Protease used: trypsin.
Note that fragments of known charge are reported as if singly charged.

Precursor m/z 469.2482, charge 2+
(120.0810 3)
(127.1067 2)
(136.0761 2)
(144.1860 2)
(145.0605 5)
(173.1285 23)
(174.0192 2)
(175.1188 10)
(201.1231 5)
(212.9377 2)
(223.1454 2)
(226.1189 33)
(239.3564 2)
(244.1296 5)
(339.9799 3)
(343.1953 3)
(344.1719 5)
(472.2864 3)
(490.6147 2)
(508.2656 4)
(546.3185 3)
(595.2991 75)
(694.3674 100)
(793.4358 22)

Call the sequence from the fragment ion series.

With a charge of 2+, the precursor at m/z 469.2482 amounts to 936.482 Da as a neutral molecule.

Beginning at water plus a proton (19.018), read the y ions from the C-terminus:
y1 175.1188: +156.1010 = R
y3 508.2656: +333.1468 = a gap that may be F + W (this step gives no order)
y4 595.2991: +87.0335 = S
y5 694.3674: +99.0683 = V
y6 793.4358: +99.0684 = V
The gap from the last y ion to the whole peptide (MH+) is 144.05, which corresponds to a gap that may be G + S (this step gives no order)

Reading the b ions from the N-terminus, with a proton (1.007) as the start:
b? 145.0605: +144.0532 = a gap that may be G + S (this step gives no order)
b? 244.1296: +99.0691 = V
b? 343.1953: +99.0657 = V

Partial sequence: [144.0532 Da]VVS[333.1468 Da]R.

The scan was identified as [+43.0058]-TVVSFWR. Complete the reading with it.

The gap of 144.0532 is [+43.0058]-T, calculated 144.053.
The gap of 333.1468 is FW, calculated 333.148.
The whole peptide comes to 936.482 Da, against 936.482 measured.

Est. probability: 0.85
Peaks accounted for: 694.3674 is y5 | 595.2991 is y4 | 226.1189 is b2-H2O | 793.4358 is y6 | 175.1188 is y1 | 244.1296 is b2 | 344.1719 is y2-NH3 | 145.0605 is b1 | 508.2656 is y3 | 120.0810 is Imm-F | 343.1953 is b3